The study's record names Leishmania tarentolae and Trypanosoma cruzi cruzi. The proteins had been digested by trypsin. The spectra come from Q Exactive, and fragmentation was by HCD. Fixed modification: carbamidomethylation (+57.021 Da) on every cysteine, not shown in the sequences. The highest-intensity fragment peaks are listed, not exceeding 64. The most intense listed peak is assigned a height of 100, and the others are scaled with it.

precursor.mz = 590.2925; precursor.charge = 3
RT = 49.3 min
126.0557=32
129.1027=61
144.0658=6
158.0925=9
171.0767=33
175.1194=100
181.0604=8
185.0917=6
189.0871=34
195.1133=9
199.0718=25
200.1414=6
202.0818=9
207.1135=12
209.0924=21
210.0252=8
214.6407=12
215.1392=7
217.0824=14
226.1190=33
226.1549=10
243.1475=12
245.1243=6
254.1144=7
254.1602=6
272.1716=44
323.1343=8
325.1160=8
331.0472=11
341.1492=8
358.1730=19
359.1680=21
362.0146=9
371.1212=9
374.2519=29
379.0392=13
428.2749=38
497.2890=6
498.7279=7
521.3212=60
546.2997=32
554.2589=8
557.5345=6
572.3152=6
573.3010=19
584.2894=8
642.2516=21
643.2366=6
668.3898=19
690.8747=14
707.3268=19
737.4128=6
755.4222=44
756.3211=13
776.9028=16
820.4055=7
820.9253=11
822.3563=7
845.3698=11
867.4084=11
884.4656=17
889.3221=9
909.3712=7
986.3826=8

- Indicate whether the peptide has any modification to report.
  No, none.

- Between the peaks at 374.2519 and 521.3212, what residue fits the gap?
  The gap comes to 147.0693. The residue that fits is phenylalanine (F), residue mass 147.0684.

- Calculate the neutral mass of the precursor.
  Mass (neutral) 1767.856 Da, computed as (m/z − 1.00728) × 3.

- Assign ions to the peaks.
  158.09 y1-NH3, 175.12 y1, 189.09 a2, 199.07 b2-H2O, 200.14 int(AK), 217.08 b2, 226.15 int(PK), 254.16 int(RP), 371.12 b4-H2O, 374.25 y3, 498.73 b9-H2O++, 521.32 y4, 546.30 y9-H2O++, 584.29 parent-H2O+++, 642.25 b6-H2O, 643.24 b6-NH3, 668.39 y5, 690.87 y11++, 737.41 y6-H2O, 755.42 y6, 776.90 y13++, 884.47 y7

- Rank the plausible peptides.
    ESGDDRPKESFFAKR (confidence 99%)